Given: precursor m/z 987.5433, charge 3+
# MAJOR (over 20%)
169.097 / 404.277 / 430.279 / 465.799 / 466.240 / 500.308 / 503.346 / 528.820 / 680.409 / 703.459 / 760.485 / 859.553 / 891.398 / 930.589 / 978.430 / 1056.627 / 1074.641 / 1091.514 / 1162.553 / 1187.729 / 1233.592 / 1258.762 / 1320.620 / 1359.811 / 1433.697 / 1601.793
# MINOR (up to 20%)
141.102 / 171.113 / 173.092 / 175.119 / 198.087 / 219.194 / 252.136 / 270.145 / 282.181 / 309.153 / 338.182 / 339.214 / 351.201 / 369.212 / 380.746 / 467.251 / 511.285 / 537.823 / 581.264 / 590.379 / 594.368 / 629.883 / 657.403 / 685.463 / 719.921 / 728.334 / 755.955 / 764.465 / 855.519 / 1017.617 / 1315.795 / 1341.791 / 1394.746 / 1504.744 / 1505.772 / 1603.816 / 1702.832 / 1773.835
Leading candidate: (itraq8)-VVSLGVASGIATPALSAALSYFDQYR - 99%
Mods: an iTRAQ 8-plex tag on the N-terminus
Molecular formula: C128[13C]7H214N33[15N]O40
Theoretical neutral mass: 2959.5962 Da
Share of listed intensity explained: 77%
Cleavages seen: 25 of 25
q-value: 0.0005
Precursor neutral mass: 2959.608 Da
Order taken from the database: none
Fragment annotation:
141.102,int(PA-CO)
169.097,int(PA)
171.113,int(LG)
173.092,int(AT)
175.119,y1
252.136,int(ATP-H2O)
270.145,int(ATP)
282.181,int(PAL)
338.182,y2
369.212,int(PALS)
404.277,b1
466.240,y3
503.346,b2
511.285,int(PALSAA)
581.264,y4
590.379,b3
703.459,b4
728.334,y5
760.485,b5
859.553,b6
891.398,y6
930.589,b7
978.430,y7
1017.617,b8
1056.627,b9-H2O
1074.641,b9
1091.514,y8
1162.553,y9
1187.729,b10
1233.592,y10
1258.762,b11
1320.620,y11
1341.791,b12-H2O
1359.811,b12
1433.697,y12
1504.744,y13
1601.793,y14
1702.832,y15

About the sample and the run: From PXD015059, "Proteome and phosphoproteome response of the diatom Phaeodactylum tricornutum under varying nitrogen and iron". Organism: Phaeodactylum tricornutum. Trypsin digestion, iTRAQ 8-plex labelling, fractionation, IMAC phosphopeptide enrichment for phospho runs, LC-MS/MS on LTQ Orbitrap Velos or Velos Pro. Experimental condition: material: cells. The protease here was trypsin. Measurements were performed with LTQ Orbitrap Velos as the instrument.